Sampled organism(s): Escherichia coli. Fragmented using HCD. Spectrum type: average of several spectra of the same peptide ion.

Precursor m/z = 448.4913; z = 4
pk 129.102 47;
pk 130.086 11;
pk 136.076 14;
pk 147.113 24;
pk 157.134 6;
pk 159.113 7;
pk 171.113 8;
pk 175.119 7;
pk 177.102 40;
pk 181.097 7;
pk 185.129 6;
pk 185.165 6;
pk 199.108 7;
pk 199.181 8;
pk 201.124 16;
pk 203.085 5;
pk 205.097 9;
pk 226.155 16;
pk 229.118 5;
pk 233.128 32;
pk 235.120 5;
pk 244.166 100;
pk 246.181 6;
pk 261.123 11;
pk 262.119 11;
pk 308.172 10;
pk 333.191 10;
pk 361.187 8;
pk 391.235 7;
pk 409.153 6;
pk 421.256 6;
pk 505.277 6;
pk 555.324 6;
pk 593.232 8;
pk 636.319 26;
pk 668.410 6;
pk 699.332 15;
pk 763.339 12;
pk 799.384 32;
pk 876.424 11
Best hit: GFGVPTLIAVHPENDPK, probability 0.90
PTMs: none; Elemental formula: C82H127N21O24; Calculated monoisotopic mass: 1789.9363 Da; Share of listed intensity explained: 53%
Ions assigned:
- y1-H2O, 129.102
- y1-NH3, 130.086
- y1, 147.113
- a2, 177.102
- b2, 205.097
- y2-H2O, 226.155
- y2, 244.166
- b3, 262.119
- int(AVH), 308.172
- a4, 333.191
- b4, 361.187
- int(IAVH), 421.256
- y6, 699.332